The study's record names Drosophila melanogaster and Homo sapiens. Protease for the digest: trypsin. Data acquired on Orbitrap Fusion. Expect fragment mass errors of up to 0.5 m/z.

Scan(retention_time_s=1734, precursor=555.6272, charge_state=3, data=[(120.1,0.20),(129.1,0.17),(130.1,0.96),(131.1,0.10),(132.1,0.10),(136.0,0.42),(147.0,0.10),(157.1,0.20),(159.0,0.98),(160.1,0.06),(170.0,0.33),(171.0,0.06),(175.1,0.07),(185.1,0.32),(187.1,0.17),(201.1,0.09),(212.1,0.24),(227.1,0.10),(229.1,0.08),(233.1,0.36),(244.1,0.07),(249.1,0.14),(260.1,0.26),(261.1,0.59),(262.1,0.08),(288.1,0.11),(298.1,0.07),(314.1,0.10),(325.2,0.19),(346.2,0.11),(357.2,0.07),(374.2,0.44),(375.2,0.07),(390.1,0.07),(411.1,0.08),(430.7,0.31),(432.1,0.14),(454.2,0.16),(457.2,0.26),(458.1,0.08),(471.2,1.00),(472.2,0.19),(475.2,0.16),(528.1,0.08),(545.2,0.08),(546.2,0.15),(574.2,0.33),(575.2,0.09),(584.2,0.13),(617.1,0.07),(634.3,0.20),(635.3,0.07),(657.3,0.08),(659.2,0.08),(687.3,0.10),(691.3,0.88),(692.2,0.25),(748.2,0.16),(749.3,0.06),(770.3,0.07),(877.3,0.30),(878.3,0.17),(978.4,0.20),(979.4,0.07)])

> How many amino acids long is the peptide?
Its length is 14 residues.

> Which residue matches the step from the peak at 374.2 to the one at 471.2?
That is a gap of 97.0, so it matches proline (P) (residue mass 97.1).

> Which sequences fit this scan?
1) IAEPYITWGYPNLK (99%)

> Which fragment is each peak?
y1 at 147.0, y2 at 260.1, y3 at 374.2, y4 at 471.2, y5 at 634.3, y6 at 691.3, y6 2+ at 346.2, y7 at 877.3, y8 at 978.4, b2 at 185.1, b3 at 314.1, b4 at 411.1, b5 at 574.2, b6 at 687.3, y1-H2O at 129.1, y1-NH3 at 130.1, y3-NH3 at 357.2, b7-H2O at 770.3, a2 at 157.1, y9 2+ or a5 at 546.2, immonium Y at 136.0, immonium W at 159.0, y3 M+1 at 375.2, y4 M+1 at 472.2, b5 M+1 at 575.2, y5 M+1 at 635.3, y6 M+1 at 692.2, y7 M+1 at 878.3, y8 M+1 at 979.4

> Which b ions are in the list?
b2, b3, b4, b5 and b6.

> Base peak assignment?
The ion y4 gives the peak at m/z 471.2; it corresponds to the last 4 residues (PNLK), charge 1+.